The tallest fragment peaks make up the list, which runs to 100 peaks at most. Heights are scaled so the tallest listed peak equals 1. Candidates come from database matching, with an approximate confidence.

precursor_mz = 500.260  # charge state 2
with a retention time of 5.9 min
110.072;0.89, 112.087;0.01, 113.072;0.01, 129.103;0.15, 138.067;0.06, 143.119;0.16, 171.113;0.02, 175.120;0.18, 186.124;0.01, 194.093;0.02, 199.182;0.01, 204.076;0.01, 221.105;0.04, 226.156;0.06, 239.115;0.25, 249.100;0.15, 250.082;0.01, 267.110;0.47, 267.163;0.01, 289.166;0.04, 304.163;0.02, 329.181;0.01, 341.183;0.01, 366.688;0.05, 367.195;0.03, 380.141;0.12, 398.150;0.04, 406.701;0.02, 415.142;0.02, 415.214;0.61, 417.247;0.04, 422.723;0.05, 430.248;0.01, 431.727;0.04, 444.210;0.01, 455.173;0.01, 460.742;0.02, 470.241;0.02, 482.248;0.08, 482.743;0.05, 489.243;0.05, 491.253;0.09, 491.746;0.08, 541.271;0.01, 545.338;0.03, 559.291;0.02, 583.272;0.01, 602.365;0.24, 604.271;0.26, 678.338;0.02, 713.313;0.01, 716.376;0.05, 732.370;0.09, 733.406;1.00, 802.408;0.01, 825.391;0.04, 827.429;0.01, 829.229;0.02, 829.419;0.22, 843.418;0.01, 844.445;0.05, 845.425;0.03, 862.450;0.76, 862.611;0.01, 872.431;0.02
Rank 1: HEMGKLER
Chance of being right: 0.99
Close rivals: n/a
Monoisotopic mass: 998.4967 Da
Precursor neutral mass: 998.505 Da
Stretches of unproven order: none
Peak labels: 733.41 (y6), 110.07 (imm(H)), 862.45 (y7), 267.11 (b2), 239.12 (a2), 602.37 (y5), 175.12 (y1), 249.10 (b2-H2O), 380.14 (b3-H2O), 491.25 (precursor-H2O 2+), 491.75 (precursor-NH3 2+), 422.72 (y7-H2O 2+), 844.45 (y7-H2O), 716.38 (y6-NH3), 417.25 (y3), 398.15 (b3), 431.73 (y7 2+), 825.39 (b7), 845.43 (y7-NH3), 545.34 (y4), 304.16 (y2), 678.34 (b6-H2O), 583.27 (b5), 112.09 (imm(R-NH3)), 430.25 (int MGKL), 455.17 (b4), 186.12 (int GK)
Likely also present: GIPKDAENR, 2+, precursor 500.27. Ions: 171.11 (b2), 289.17 (y2), 489.24 (y4), 604.27 (y5), 732.37 (y6), 829.42 (y7)

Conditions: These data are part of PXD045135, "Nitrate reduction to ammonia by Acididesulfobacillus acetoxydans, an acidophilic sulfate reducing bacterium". Biological source: Acididesulfobacillus acetoxydans. Digestion was done with trypsin. Peptides were fragmented with HCD and the spectra were recorded on Orbitrap Exploris 480.